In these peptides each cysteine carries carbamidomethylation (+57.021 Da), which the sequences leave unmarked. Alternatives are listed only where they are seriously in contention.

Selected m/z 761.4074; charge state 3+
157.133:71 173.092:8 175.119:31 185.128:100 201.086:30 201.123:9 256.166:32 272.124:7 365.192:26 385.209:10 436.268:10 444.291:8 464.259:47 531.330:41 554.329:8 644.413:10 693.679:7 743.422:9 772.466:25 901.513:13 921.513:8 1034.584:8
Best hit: LAAEVEQLRDANAEQLSGVLR
Reliability: 0.90
Other contenders: n/a
Modifications: none | Chemical formula: C96H164N30O34 | Mass error: -1.0 ppm | Cleavages seen: 9 of 20 | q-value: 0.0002 | Order not fixed by the main ion series: L1-A2, V5-A13, G18-L20
Fragment annotation: 157.133 is a2 | 173.092 is int. AE-CO | 175.119 is y1 | 185.128 is b2 | 201.086 is int. AE | 201.123 is int. LS | 256.166 is b3 | 272.124 is int. AAE | 385.209 is b4 | 444.291 is y4 | 531.330 is y5 | 644.413 is y6 | 772.466 is y7 | 901.513 is y8

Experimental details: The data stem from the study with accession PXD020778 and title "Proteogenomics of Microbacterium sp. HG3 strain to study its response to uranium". The origin of the sample is Microbacterium sp. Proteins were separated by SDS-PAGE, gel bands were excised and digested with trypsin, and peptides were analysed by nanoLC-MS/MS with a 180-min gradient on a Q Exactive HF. Digestion enzyme: trypsin. Note that the instrument was Q Exactive HF.